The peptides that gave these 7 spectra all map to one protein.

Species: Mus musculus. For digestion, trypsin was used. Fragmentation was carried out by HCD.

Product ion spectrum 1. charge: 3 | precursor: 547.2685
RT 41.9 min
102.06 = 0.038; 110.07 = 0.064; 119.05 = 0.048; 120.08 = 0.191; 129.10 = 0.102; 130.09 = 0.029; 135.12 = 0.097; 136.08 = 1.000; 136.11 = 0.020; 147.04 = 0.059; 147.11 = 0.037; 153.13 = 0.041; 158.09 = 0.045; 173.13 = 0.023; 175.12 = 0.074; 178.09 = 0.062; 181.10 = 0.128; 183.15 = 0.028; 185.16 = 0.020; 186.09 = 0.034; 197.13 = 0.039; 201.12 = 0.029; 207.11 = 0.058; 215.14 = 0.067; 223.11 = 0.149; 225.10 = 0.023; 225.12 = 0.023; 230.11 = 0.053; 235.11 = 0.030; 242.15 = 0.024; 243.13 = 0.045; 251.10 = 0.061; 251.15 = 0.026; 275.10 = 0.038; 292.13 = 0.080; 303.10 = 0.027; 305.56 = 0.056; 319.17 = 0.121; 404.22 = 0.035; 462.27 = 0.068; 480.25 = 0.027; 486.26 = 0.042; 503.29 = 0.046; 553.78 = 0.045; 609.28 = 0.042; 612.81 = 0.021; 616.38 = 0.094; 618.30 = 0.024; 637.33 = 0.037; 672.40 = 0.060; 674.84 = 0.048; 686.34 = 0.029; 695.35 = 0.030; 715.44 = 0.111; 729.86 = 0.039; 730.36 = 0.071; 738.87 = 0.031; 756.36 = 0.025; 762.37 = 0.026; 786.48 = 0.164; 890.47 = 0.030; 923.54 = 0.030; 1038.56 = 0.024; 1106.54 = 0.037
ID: YSFCTDHAVLVQTR
P(correct): 99%
Explained peaks: 110.07 -> immonium H, 120.08 -> immonium F, 136.08 -> immonium Y, 158.09 -> y1-NH3, 175.12 -> y1, 207.11 -> int. SF-CO, 223.11 -> a2, 230.11 -> int. QT, 235.11 -> int. SF, 251.10 -> b2, 404.22 -> y3, 462.27 -> y8(2+), 486.26 -> y4-NH3, 503.29 -> y4, 612.81 -> y11-H2O(2+), 616.38 -> y5, 686.34 -> y12-H2O(2+), 695.35 -> y12(2+), 715.44 -> y6, 729.86 -> y13-H2O(2+), 730.36 -> y13-NH3(2+), 738.87 -> y13(2+), 786.48 -> y7, 923.54 -> y8, 1038.56 -> y9

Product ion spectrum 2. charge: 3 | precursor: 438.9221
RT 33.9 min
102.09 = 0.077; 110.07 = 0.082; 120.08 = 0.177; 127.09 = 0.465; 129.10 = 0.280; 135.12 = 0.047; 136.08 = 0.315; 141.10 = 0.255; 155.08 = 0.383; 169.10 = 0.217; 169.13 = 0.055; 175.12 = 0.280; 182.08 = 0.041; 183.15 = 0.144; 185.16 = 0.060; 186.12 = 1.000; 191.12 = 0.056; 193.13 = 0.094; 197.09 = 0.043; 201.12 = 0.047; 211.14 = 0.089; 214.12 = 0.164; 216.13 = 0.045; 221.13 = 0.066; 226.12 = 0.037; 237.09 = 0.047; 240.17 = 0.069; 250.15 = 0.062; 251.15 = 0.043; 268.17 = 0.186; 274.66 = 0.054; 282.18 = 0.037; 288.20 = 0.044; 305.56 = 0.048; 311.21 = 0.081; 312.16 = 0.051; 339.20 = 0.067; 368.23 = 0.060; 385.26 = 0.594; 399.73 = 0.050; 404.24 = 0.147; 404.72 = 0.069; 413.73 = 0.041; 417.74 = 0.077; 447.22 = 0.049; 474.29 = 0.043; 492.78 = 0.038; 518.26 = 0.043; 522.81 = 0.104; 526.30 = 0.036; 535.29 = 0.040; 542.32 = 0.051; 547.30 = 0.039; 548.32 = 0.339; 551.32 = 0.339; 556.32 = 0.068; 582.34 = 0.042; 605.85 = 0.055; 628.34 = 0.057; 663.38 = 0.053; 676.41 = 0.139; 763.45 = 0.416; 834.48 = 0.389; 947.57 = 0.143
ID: NVGPLASKYPLR
P(correct): 99%
Explained peaks: 127.09 -> int. GP-CO, 136.08 -> immonium Y, 155.08 -> int. GP, 175.12 -> y1, 183.15 -> int. PL-CO, 186.12 -> a2, 193.13 -> y3(2+), 197.09 -> b2-NH3, 211.14 -> int. PL, 214.12 -> b2, 216.13 -> int. SK, 268.17 -> int. GPL, 274.66 -> y4(2+), 282.18 -> int. PLA, 288.20 -> y2, 339.20 -> int. GPLA, 368.23 -> y3-NH3, 385.26 -> y3, 417.74 -> y7(2+), 474.29 -> y8(2+), 522.81 -> y9(2+), 535.29 -> b6-NH3, 542.32 -> y10-H2O(2+), 548.32 -> y4, 551.32 -> y10(2+), 676.41 -> y5, 763.45 -> y6, 834.48 -> y7, 947.57 -> y8

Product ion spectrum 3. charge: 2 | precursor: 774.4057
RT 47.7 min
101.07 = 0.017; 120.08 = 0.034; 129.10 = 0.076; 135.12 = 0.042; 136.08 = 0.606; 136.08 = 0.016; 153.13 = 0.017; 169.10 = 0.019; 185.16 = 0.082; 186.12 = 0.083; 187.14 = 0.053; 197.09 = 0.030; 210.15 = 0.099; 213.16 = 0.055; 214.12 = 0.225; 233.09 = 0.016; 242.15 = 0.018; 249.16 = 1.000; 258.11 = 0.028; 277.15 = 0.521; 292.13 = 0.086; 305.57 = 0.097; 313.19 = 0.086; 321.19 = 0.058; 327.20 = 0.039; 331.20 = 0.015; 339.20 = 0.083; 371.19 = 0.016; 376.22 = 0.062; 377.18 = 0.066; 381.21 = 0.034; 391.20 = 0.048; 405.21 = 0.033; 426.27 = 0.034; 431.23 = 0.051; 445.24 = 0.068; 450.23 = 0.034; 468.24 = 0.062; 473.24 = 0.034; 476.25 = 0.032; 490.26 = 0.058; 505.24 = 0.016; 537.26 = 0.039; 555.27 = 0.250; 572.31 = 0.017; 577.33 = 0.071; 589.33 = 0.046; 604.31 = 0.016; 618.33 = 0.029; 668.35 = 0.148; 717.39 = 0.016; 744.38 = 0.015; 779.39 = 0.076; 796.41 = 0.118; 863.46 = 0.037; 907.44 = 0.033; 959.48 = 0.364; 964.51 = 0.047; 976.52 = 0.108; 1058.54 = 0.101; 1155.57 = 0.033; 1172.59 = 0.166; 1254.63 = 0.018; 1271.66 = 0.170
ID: YIVNVYQISEEGK(+6)
P(correct): 99%
Explained peaks: 101.07 -> immonium Q, 135.12 -> y1-H2O, 136.08 -> immonium Y, 153.13 -> y1, 185.16 -> int. IV-CO, 186.12 -> int. VN-CO, 210.15 -> y2, 213.16 -> int. IV, 214.12 -> int. VN, 242.15 -> int. QI, 249.16 -> a2, 277.15 -> b2, 292.13 -> int. YQ, 313.19 -> int. VNV, 321.19 -> y3-H2O, 327.20 -> int. IVN, 339.20 -> y3, 376.22 -> b3, 377.18 -> int. NVY, 391.20 -> int. VYQ, 405.21 -> int. YQI, 426.27 -> int. IVNV, 450.23 -> y4-H2O, 468.24 -> y4, 473.24 -> b4-NH3, 476.25 -> int. VNVY, 490.26 -> b4, 505.24 -> int. NVYQ, 537.26 -> y5-H2O, 555.27 -> y5, 572.31 -> b5-NH3, 589.33 -> b5, 668.35 -> y6, 779.39 -> y7-NH3, 796.41 -> y7, 959.48 -> y8, 976.52 -> b8-NH3, 1058.54 -> y9, 1155.57 -> y10-NH3, 1172.59 -> y10, 1254.63 -> y11-NH3, 1271.66 -> y11

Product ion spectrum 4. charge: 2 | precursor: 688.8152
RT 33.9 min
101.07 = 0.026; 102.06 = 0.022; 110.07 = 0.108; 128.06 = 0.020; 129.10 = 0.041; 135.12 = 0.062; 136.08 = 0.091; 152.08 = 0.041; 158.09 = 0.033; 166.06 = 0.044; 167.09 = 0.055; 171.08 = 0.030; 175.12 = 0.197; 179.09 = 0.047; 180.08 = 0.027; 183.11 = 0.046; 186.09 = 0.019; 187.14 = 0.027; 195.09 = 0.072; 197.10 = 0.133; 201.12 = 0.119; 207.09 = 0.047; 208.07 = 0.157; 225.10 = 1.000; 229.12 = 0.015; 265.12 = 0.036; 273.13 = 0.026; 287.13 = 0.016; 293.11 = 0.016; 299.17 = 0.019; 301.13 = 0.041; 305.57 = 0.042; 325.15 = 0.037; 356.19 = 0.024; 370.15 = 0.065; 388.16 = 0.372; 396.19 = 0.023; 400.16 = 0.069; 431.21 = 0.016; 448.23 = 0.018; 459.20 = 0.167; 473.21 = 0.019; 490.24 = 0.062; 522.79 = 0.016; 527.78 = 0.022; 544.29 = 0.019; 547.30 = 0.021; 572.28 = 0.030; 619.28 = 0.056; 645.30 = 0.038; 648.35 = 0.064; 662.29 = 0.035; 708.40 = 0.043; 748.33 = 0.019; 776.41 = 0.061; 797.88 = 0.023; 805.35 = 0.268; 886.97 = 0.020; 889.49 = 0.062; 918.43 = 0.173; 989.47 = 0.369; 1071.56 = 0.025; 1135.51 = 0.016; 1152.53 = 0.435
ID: SHYAIGEEWER
P(correct): 99%
Explained peaks: 102.06 -> immonium E, 110.07 -> immonium H, 136.08 -> immonium Y, 158.09 -> y1-NH3, 175.12 -> y1, 197.10 -> a2, 207.09 -> b2-H2O, 225.10 -> b2, 273.13 -> int. HY-CO, 287.13 -> y2-NH3, 301.13 -> int. HY, 370.15 -> b3-H2O, 388.16 -> b3, 431.21 -> a4, 459.20 -> b4, 473.21 -> y3-NH3, 490.24 -> y3, 544.29 -> a5, 572.28 -> b5, 619.28 -> y4, 645.30 -> y10(2+), 748.33 -> y5, 805.35 -> y6, 918.43 -> y7, 989.47 -> y8, 1135.51 -> y9-NH3, 1152.53 -> y9

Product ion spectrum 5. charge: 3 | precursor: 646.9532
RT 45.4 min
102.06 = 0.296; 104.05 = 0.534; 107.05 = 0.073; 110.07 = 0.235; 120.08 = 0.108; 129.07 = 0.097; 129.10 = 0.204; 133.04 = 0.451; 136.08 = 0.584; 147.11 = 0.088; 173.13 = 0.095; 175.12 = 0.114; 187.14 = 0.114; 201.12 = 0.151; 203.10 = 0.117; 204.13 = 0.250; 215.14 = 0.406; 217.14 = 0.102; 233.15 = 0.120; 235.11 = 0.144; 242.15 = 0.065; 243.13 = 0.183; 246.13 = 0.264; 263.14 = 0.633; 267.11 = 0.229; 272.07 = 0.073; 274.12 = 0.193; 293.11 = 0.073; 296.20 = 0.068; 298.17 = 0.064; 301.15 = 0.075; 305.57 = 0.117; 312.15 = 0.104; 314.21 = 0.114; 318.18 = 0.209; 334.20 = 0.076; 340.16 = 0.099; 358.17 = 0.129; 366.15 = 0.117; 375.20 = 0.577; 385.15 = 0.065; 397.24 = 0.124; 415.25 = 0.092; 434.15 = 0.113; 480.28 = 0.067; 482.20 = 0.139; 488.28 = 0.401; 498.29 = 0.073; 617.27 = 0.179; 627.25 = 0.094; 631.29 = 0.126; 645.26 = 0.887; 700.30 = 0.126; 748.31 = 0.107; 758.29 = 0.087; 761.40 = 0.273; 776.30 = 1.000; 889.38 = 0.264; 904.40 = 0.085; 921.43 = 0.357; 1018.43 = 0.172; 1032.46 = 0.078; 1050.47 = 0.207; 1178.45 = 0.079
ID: HETGGYMLEC(cam)LC(cam)LGNGK
P(correct): 99%
Explained peaks: 102.06 -> immonium E, 104.05 -> immonium M, 110.07 -> immonium H, 129.10 -> y1-H2O, 133.04 -> immonium C(cam), 136.08 -> immonium Y, 147.11 -> y1, 204.13 -> y2, 215.14 -> int. LE-CO, 243.13 -> int. LE, 246.13 -> int. C(cam)L-CO, 267.11 -> b2, 274.12 -> int. C(cam)L, 301.15 -> y3-NH3, 318.18 -> y3, 340.16 -> a3, 358.17 -> y4-NH3, 375.20 -> y4, 434.15 -> int. C(cam)LC(cam), 482.20 -> b5, 488.28 -> y5, 617.27 -> a6, 627.25 -> b6-H2O, 631.29 -> y6-NH3, 645.26 -> b6, 748.31 -> a7, 758.29 -> b7-H2O, 761.40 -> y7, 776.30 -> b7, 889.38 -> b8, 904.40 -> y8-NH3, 921.43 -> y8, 1018.43 -> b9, 1032.46 -> y9-H2O, 1050.47 -> y9, 1178.45 -> b10

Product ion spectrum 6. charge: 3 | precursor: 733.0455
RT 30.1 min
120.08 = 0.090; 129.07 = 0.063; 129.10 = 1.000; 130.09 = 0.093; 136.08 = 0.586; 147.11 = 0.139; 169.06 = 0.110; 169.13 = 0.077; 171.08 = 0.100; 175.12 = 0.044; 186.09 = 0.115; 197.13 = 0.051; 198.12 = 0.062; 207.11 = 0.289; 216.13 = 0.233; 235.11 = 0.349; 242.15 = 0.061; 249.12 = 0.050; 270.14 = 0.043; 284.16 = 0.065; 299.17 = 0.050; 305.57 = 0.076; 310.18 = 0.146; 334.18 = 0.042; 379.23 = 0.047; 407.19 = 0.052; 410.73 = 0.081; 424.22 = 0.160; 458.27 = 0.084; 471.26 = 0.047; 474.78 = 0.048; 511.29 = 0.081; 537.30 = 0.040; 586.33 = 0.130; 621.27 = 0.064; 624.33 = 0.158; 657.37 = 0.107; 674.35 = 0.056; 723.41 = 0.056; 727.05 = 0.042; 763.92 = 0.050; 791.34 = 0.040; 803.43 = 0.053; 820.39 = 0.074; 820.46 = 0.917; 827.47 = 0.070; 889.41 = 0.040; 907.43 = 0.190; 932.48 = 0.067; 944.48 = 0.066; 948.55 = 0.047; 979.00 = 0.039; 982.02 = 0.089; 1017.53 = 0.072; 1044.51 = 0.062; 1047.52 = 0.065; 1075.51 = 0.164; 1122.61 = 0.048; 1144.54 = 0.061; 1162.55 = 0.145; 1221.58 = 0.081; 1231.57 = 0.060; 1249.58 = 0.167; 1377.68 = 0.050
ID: YAVTGRGDSPASSKPVSINYK
P(correct): 99%
Explained peaks: 129.10 -> y1-H2O, 130.09 -> y1-NH3, 136.08 -> immonium Y, 147.11 -> y1, 169.13 -> int. PV-CO, 197.13 -> int. PV, 198.12 -> int. SK-H2O, 207.11 -> a2, 216.13 -> int. SK, 235.11 -> b2, 284.16 -> int. PVS, 310.18 -> y2, 334.18 -> b3, 407.19 -> y3-NH3, 410.73 -> y7(2+), 424.22 -> y3, 471.26 -> int. PASSK, 474.78 -> y8(2+), 511.29 -> int. PVSIN, 537.30 -> y4, 624.33 -> y5, 674.35 -> int. PVSINY, 723.41 -> y6, 727.05 -> prec-H2O(3+), 803.43 -> y7-NH3, 820.39 -> b8, 820.46 -> y7, 889.41 -> b9-H2O, 907.43 -> b9, 932.48 -> y18(2+), 944.48 -> b19(2+), 948.55 -> y8, 982.02 -> y19(2+), 1017.53 -> y20(2+), 1047.52 -> a11, 1075.51 -> b11, 1122.61 -> y10, 1144.54 -> b12-H2O, 1162.55 -> b12, 1221.58 -> a13, 1231.57 -> b13-H2O, 1249.58 -> b13, 1377.68 -> b14

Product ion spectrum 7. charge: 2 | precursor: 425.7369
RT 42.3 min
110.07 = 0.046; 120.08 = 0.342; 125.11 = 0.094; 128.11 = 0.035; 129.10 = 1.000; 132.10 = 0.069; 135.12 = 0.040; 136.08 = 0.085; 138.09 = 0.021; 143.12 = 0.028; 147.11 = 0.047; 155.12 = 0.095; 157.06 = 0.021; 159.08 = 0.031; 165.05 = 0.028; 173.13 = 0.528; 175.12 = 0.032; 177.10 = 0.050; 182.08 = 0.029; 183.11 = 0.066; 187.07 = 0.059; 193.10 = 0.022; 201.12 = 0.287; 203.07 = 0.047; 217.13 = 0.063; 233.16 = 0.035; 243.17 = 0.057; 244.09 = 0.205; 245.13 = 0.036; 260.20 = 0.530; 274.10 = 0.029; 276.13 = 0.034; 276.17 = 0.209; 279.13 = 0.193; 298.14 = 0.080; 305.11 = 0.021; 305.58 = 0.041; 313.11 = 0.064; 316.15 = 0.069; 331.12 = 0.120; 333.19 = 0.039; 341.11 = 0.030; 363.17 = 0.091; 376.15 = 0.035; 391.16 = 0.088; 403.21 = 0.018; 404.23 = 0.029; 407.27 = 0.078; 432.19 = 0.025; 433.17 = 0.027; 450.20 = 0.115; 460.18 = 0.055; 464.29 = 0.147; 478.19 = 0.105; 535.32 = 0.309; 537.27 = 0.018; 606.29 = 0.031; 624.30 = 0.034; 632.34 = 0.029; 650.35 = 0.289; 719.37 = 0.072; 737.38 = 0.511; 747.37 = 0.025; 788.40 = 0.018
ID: LSDAGFKL
P(correct): 99%
Explained peaks: 120.08 -> immonium F, 132.10 -> y1, 159.08 -> int. DA-CO, 173.13 -> a2, 183.11 -> b2-H2O, 187.07 -> int. DA, 201.12 -> b2, 203.07 -> int. SD, 243.17 -> y2-NH3, 244.09 -> int. DAG, 260.20 -> y2, 274.10 -> int. SDA, 276.13 -> int. AGF, 276.17 -> int. FK, 298.14 -> b3-H2O, 316.15 -> b3, 331.12 -> int. SDAG, 333.19 -> int. GFK, 391.16 -> int. DAGF, 404.23 -> int. AGFK, 407.27 -> y3, 464.29 -> y4, 535.32 -> y5, 632.34 -> y6-H2O, 650.35 -> y6, 719.37 -> b7, 737.38 -> y7

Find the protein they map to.
Fibronectin (Fn1, P11276).